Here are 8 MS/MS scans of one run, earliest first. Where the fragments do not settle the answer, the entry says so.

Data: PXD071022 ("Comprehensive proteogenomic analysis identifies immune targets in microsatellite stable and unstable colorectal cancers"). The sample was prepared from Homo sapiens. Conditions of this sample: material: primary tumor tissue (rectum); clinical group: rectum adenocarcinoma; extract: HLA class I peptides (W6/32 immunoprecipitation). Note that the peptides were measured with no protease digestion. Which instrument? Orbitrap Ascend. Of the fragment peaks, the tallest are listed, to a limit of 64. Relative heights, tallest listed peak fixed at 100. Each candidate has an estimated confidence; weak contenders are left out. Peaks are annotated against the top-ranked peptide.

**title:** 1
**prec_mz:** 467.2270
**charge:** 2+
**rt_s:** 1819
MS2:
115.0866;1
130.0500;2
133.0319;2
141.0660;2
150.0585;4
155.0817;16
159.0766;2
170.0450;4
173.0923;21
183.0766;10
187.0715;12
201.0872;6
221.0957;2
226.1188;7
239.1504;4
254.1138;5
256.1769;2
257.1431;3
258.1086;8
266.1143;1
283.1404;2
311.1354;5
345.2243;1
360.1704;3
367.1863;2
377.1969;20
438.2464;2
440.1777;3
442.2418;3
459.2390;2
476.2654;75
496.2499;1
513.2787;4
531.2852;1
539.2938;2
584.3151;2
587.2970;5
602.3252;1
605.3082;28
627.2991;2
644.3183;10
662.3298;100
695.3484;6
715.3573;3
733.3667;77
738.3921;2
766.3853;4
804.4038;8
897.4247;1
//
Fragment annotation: 150.0585 y1, 173.0923 a2, 183.0766 b2-H2O, 201.0872 b2, 221.0957 y2, 256.1769 int VR, 258.1086 int QE, 311.1354 b3-H2O, 360.1704 y3-NH3, 367.1863 y6^2, 377.1969 y3, 440.1777 b4-H2O, 459.2390 y4-NH3, 476.2654 y4, 513.2787 int QEVR, 587.2970 y5-H2O, 605.3082 y5, 695.3484 b6-H2O, 715.3573 y6-H2O, 733.3667 y6, 766.3853 b7-H2O, 804.4038 y7
Peptide candidates: {"EAQEVRAM": "moderate"}

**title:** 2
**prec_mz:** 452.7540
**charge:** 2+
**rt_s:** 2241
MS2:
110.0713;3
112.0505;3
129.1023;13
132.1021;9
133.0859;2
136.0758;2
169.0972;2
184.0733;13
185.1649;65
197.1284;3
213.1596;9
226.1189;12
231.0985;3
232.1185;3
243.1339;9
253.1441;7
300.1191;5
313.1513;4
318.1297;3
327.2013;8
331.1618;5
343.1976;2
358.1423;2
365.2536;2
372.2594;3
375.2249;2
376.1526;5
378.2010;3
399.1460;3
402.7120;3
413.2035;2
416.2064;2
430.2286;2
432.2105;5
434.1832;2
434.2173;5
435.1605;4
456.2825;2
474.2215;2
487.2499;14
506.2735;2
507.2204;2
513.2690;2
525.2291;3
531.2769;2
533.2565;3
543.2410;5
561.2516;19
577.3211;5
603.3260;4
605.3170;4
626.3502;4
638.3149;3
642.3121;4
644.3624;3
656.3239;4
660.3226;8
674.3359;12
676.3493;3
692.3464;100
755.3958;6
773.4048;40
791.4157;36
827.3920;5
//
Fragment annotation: 132.1021 y1, 185.1649 a2, 213.1596 b2, 231.0985 int TE, 243.1339 y2-H2O, 300.1191 int STE-H2O, 313.1513 int DKS-H2O, 318.1297 int STE, 331.1618 int DKS, 343.1976 int VDK, 378.2010 b7-H2O^2, 430.2286 int VDKS, 432.2105 int DKST, 456.2825 b4, 577.3211 y5, 626.3502 b6-H2O, 644.3624 b6, 674.3359 y6-H2O, 692.3464 y6, 755.3958 b7-H2O, 773.4048 b7, 791.4157 y7
Peptide candidates: {"LVDKSTEL": "strong"}
Mods: none | Monoisotopic mass: 903.4913 Da | Precursor error: +2.4 ppm

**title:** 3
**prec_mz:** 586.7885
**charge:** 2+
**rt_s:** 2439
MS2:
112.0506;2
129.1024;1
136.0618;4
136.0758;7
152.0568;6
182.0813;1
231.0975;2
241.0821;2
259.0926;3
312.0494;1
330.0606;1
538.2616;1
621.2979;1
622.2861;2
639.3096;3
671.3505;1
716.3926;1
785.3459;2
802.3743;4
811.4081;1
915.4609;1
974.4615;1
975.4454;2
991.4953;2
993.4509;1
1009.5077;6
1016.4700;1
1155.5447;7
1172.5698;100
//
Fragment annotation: 136.0758 immonium Y, 182.0813 y1, 671.3505 y5, 811.4081 b7-NH3, 974.4615 b8-NH3, 991.4953 b8, 1016.4700 y8, 1172.5698 precursor
Peptide candidates: {"RSEEGRLYY": "strong"}
Mods: none | Monoisotopic mass: 1171.5622 Da | Precursor error: +0.2 ppm
Probable second peptide in the scan: EEIYTNKNY (2+), giving 259.0926 b2, 538.2616 y4, 639.3096 y5, 802.3743 y6, 915.4609 y7

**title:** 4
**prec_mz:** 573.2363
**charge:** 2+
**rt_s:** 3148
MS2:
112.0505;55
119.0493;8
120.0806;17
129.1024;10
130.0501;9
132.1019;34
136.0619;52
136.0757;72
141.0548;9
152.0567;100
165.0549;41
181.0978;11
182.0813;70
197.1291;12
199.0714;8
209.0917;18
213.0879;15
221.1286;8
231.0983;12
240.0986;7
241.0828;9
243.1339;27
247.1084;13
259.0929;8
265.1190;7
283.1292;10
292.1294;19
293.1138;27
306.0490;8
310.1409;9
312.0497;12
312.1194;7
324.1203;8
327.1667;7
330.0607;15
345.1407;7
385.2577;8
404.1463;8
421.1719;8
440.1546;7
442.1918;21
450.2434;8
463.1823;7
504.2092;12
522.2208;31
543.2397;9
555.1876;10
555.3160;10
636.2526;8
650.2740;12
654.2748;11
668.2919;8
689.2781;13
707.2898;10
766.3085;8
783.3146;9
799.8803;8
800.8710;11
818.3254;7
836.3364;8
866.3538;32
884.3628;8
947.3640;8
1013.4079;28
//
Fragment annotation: 120.0806 immonium F, 136.0757 immonium Y, 182.0813 y1, 221.1286 a2, 292.1294 y2-H2O, 293.1138 y2-NH3, 310.1409 y2, 421.1719 y3-H2O, 636.2526 b5, 689.2781 b6-H2O, 707.2898 b6, 818.3254 b7-H2O, 836.3364 b7, 947.3640 b8-NH3
Peptide candidates: {"FTEEEAEQY": "very strong"}
Mods: none | Monoisotopic mass: 1144.4560 Da | Precursor error: +1.7 ppm

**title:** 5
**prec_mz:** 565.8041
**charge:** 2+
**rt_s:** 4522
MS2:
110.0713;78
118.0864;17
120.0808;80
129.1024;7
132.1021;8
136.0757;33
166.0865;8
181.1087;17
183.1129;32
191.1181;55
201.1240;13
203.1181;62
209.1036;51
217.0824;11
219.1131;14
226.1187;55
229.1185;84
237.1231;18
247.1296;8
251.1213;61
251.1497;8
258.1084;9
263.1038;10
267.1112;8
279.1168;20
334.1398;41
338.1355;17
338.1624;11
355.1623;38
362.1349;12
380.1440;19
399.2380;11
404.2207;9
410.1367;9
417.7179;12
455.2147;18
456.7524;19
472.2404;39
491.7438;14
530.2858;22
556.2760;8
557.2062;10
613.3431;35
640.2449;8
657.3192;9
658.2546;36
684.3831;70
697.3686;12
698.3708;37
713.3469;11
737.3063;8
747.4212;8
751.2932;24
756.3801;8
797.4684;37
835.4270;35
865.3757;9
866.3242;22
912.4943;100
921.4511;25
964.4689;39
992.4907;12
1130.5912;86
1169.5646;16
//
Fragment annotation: 120.0808 immonium F, 136.0757 immonium Y, 166.0865 y1, 191.1181 a2, 219.1131 b2, 334.1398 b3, 399.2380 y6^2, 456.7524 y7^2, 530.2858 y8^2, 613.3431 y4, 684.3831 y5, 797.4684 y6, 912.4943 y7
Peptide candidates: {"AFDLAYRKF": "very strong"}
Mods: none | Monoisotopic mass: 1129.5920 Da | Precursor error: +1.4 ppm

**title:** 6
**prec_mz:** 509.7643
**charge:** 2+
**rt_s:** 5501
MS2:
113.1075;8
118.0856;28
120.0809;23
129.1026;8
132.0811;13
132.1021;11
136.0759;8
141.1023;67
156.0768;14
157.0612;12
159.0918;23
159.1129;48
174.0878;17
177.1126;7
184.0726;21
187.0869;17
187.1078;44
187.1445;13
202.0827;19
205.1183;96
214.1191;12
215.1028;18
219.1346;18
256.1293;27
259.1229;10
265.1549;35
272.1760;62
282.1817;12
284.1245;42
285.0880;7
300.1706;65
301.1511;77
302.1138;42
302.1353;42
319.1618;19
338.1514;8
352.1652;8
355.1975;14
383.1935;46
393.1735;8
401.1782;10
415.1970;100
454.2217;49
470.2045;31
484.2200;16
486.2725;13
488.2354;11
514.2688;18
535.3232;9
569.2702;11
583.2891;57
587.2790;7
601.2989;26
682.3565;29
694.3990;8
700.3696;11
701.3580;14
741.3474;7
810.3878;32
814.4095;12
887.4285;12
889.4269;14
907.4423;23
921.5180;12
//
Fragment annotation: 118.0856 y1, 159.0918 immonium W, 174.0878 int NS-CO, 184.0726 int NS-H2O, 187.1078 y2-H2O, 202.0827 int NS, 205.1183 y2, 214.1191 int VN, 215.1028 int DV, 272.1760 a2, 300.1706 b2, 301.1511 y3-H2O, 302.1138 int WD, 302.1353 y3-NH3, 319.1618 y3, 415.1970 b3, 486.2725 a4, 488.2354 y5-NH3, 514.2688 b4, 583.2891 b5-H2O, 601.2989 b5, 682.3565 b6-H2O, 700.3696 b6, 814.4095 b7, 887.4285 y8-H2O
Peptide candidates: {"IWDVSVNSV": "very strong"}
Mods: none | Monoisotopic mass: 1017.5131 Da | Precursor error: +0.9 ppm

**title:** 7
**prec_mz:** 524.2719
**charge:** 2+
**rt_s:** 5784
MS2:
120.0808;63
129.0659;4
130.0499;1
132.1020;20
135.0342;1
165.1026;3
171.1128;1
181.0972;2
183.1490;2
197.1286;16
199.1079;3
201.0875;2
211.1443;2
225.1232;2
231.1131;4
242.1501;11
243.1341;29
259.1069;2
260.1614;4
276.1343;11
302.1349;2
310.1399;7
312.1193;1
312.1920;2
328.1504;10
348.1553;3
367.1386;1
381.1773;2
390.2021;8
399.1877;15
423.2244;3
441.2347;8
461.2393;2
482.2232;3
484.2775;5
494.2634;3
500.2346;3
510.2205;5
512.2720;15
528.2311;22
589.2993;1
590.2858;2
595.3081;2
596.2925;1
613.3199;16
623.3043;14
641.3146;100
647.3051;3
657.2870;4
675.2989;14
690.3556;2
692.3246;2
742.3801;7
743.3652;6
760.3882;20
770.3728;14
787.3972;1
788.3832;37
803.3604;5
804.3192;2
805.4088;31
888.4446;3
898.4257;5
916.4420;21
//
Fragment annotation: 120.0808 immonium F, 132.1020 y1, 171.1128 int PT-CO, 181.0972 int PT-H2O, 183.1490 a2, 199.1079 int PT, 201.0875 int EA, 211.1443 b2, 242.1501 y2-H2O, 243.1341 y2-NH3, 260.1614 y2, 276.1343 int FQ, 302.1349 int TEA, 310.1399 int PTE-H2O, 312.1920 b3, 328.1504 int PTE, 348.1553 int AEF, 390.2021 y3-NH3, 399.1877 int PTEA, 423.2244 b4-H2O, 441.2347 b4, 484.2775 a5, 494.2634 b5-H2O, 512.2720 b5, 528.2311 int PTEAE, 589.2993 y5-H2O, 590.2858 y5-NH3, 613.3199 a6, 623.3043 b6-H2O, 641.3146 b6, 675.2989 int PTEAEF, 760.3882 a7, 770.3728 b7-H2O, 788.3832 b7, 888.4446 a8, 898.4257 b8-H2O, 916.4420 b8
Peptide candidates: {"LPTEAEFQL": "strong"}
Mods: none | Monoisotopic mass: 1046.5284 Da | Precursor error: +0.8 ppm

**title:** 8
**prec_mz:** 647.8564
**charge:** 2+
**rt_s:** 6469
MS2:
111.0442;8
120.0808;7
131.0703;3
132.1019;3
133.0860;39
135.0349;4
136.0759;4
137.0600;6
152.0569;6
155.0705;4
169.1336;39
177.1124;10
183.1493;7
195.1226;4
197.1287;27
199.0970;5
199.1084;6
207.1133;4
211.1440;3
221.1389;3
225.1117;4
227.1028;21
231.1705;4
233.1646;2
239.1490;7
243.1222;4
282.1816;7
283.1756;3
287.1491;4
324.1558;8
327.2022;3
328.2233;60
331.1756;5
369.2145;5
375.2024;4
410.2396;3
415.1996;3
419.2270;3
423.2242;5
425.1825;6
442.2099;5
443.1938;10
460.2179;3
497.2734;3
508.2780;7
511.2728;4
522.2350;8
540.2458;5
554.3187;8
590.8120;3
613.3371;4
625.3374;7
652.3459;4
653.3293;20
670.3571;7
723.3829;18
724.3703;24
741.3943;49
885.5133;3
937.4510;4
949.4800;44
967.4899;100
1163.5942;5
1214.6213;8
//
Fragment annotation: 120.0808 immonium F, 132.1019 y1, 169.1336 int PV-CO, 183.1493 int PL-CO, 197.1287 int PV, 199.1084 int PE-CO, 211.1440 int PL, 227.1028 int PE, 231.1705 y2, 282.1816 int PLA, 324.1558 int PEP, 328.2233 y3, 369.2145 int SPLA, 423.2242 int PEPV, 442.2099 b4-H2O, 443.1938 b4-NH3, 460.2179 b4, 508.2780 int PLAPE, 540.2458 b5-NH3, 554.3187 y5, 613.3371 int PFSPLA, 652.3459 b6-H2O, 653.3293 b6-NH3, 670.3571 b6, 723.3829 b7-H2O, 724.3703 b7-NH3, 741.3943 b7, 949.4800 b9-H2O, 967.4899 b9
Peptide candidates: {"QPFSPLAPEPVL": "very strong"}
Mods: none | Monoisotopic mass: 1293.6969 Da | Precursor error: +1.0 ppm